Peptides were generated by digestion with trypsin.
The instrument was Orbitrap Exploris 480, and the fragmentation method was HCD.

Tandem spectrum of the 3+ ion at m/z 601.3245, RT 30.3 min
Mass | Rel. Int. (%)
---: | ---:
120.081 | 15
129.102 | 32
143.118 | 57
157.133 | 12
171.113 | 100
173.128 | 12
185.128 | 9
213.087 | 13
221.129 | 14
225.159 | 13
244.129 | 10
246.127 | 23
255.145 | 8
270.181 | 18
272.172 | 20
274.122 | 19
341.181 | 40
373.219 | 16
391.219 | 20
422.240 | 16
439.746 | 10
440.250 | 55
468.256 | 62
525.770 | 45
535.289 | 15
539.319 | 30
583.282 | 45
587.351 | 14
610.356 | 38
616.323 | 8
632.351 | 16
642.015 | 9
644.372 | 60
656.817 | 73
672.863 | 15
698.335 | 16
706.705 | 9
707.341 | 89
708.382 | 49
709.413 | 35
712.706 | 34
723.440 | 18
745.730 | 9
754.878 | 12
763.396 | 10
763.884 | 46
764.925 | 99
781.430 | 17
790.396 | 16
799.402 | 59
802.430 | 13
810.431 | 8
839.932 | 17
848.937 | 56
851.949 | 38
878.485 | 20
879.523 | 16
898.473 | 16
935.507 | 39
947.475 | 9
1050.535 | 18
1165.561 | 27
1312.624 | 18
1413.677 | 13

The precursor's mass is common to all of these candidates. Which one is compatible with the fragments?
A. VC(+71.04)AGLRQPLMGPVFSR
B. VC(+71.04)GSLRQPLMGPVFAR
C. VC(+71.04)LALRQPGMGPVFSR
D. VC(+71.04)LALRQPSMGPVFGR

Choice D, VC(+71.04)LALRQPSMGPVFGR.

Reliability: 90%
Labelled peaks:
632.351 → y6
763.396 → y7 +M
947.475 → y9 +PS
616.323 → y11^2 +RQ
672.863 → y12^2 +L
708.382 → y13^2 +A
764.925 → y14^2 +L
851.949 → y15^2 +C(+71.04)
274.122 → b2 +VC(+71.04)
709.413 → b6-H2O
935.507 → b8-NH3
468.256 → b8-NH3^2
246.127 → a2
120.081 → immonium F